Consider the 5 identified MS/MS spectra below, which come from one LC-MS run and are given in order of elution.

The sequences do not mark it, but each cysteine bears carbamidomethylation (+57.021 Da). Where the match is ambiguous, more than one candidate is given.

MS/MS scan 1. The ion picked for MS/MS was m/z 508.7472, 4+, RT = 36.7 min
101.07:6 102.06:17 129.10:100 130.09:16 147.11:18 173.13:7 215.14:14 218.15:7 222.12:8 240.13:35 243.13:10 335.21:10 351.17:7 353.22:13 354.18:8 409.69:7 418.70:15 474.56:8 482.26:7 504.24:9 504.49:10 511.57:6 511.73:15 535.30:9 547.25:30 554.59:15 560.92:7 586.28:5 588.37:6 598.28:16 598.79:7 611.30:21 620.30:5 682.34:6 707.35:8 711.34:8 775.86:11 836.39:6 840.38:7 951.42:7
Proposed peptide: (-17.03)-QKLEEAEKAADESERGMK (0.99)
PTMs: cyclisation to pyroglutamate on the N-terminus; Theoretical neutral mass: 2030.9579 Da; Intensity explained: 86%
Labelled peaks:
* 101.07 = imm. Q
* 102.06 = imm. E
* 129.10 = y1-H2O
* 130.09 = y1-NH3
* 147.11 = y1
* 215.14 = int LE-CO
* 222.12 = b2-H2O
* 240.13 = b2
* 243.13 = int LE
* 335.21 = b3-H2O
* 353.22 = b3
* 354.18 = y6^2
* 409.69 = y7-H2O^2
* 418.70 = y7^2
* 474.56 = y13^3
* 482.26 = b4
* 504.24 = p-H2O^4
* 504.49 = p-NH3^4
* 511.73 = y9^2
* 547.25 = y10^2
* 598.28 = y16^3
* 598.79 = b11^2
* 611.30 = b5
* 682.34 = b6
* 707.35 = y6
* 711.34 = y13^2
* 775.86 = y14^2
* 836.39 = y7
* 840.38 = y15^2
* 951.42 = y8

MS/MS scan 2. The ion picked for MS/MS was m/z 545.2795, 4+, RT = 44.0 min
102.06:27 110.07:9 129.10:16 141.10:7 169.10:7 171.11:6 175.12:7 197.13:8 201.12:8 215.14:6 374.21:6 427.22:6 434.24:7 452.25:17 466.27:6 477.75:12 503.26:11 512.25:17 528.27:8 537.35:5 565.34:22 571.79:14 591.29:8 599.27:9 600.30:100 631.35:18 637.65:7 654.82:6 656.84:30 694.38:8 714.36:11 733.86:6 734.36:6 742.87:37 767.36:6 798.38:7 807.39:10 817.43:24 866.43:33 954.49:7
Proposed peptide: VPAPSLEGDLGSTHWKEQAR (0.98)
PTMs: none; Theoretical neutral mass: 2177.0865 Da; Intensity explained: 90%
Labelled peaks:
* 102.06 = imm. E
* 110.07 = imm. H
* 141.10 = int PA-CO
* 169.10 = int PA
* 171.11 = int LG
* 175.12 = y1
* 197.13 = b2
* 201.12 = int SL
* 374.21 = y3
* 427.22 = int PSLE
* 434.24 = b5-H2O
* 452.25 = b5
* 466.27 = int PAPSL
* 477.75 = y7^2
* 503.26 = y4
* 528.27 = y8^2
* 565.34 = b6
* 571.79 = y9^2
* 591.29 = y10-H2O^2
* 599.27 = int PSLEGD
* 600.30 = y10^2
* 631.35 = y5
* 637.65 = y17^3
* 656.84 = y11^2
* 694.38 = b7
* 714.36 = y12^2
* 733.86 = y13-H2O^2
* 734.36 = y13-H2O^2 isotope
* 742.87 = y13^2
* 798.38 = y14-H2O^2
* 807.39 = y14^2
* 817.43 = y6
* 866.43 = b9
* 954.49 = y7

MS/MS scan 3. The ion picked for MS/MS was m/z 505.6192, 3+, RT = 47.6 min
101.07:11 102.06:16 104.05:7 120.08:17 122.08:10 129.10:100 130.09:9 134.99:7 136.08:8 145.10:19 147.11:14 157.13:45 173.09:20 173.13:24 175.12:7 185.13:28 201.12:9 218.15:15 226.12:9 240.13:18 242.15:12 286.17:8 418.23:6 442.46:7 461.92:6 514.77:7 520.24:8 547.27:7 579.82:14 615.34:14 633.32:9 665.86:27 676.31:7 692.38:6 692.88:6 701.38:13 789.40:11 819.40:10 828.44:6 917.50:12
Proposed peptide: LATALQKLEEAEKA (0.99)
PTMs: none; Theoretical neutral mass: 1513.8352 Da; Intensity explained: 44%
Labelled peaks:
* 101.07 = imm. Q
* 102.06 = imm. E
* 157.13 = a2
* 185.13 = b2
* 201.12 = y2-NH3
* 218.15 = y2
* 286.17 = b3
* 418.23 = y4
* 514.77 = y9-NH3^2
* 547.27 = y5
* 579.82 = y10^2
* 615.34 = y11^2
* 665.86 = y12^2
* 676.31 = y6
* 692.38 = y13-H2O^2
* 692.88 = y13-H2O^2 isotope
* 701.38 = y13^2
* 789.40 = y7
* 917.50 = y8

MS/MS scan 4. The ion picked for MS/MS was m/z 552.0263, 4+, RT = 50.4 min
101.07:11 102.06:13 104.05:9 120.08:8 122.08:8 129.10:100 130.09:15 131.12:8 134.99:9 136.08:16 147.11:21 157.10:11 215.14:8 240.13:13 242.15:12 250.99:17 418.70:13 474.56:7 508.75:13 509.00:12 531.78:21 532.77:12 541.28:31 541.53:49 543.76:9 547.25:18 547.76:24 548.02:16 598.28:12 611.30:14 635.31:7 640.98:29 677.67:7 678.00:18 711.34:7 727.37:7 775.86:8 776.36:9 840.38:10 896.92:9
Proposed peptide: (+43.01)-LQKLEEAEKAADESERGMK (0.99)
PTMs: carbamylation on the N-terminus; Theoretical neutral mass: 2204.0743 Da; Intensity explained: 49%
Labelled peaks:
* 101.07 = imm. Q
* 102.06 = imm. E
* 104.05 = imm. M
* 129.10 = a1
* 130.09 = y1-NH3
* 147.11 = y1
* 157.10 = b1
* 418.70 = y7^2
* 474.56 = y13^3
* 547.25 = y10^2
* 598.28 = y16^3
* 611.30 = y11^2
* 640.98 = y17^3
* 711.34 = y13^2
* 775.86 = y14^2
* 776.36 = y14^2 isotope
* 840.38 = y15^2
* 896.92 = y16^2

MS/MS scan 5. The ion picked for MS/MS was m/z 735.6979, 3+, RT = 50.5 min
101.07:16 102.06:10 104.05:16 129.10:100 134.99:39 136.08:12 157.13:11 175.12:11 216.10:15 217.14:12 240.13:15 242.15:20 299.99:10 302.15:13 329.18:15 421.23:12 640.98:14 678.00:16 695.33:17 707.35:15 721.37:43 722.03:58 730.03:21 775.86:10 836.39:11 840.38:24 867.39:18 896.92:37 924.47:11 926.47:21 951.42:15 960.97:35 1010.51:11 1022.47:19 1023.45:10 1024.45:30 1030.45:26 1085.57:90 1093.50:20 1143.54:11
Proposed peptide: (+43.01)-LQKLEEAEKAADESERGMK (0.99)
PTMs: carbamylation on the N-terminus; Theoretical neutral mass: 2204.0743 Da; Intensity explained: 43%
Labelled peaks:
* 101.07 = imm. Q
* 102.06 = imm. E
* 104.05 = imm. M
* 129.10 = a1
* 302.15 = y5-NH3^2
* 329.18 = int AEK
* 640.98 = y17^3
* 707.35 = y6
* 730.03 = p-NH3^3
* 775.86 = y14^2
* 836.39 = y7
* 840.38 = y15^2
* 896.92 = y16^2
* 951.42 = y8
* 960.97 = y17^2
* 1022.47 = y9
* 1093.50 = y10

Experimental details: The sample material stems from Homo sapiens. Deep proteome mapping of normal healthy human ureter tissue. Whole-tissue protein extract was prefractionated by OFFGel isoelectric focusing into 12 fractions, each digested and analysed separately, and the resulting proteome was compared qualitatively with urine, urinary exosome, kidney, bladder and prostate databases. Recorded for this sample: run type: fraction series; material: ureter tissue; clinical group: healthy; extract: whole tissue protein extract, OFFGel isoelectric focusing prefractionation, tryptic digest; method: Q Exactive, 120 min reversed-phase gradient, DDA; fraction: OFFGel fraction 2. MS/MS fragmentation: HCD.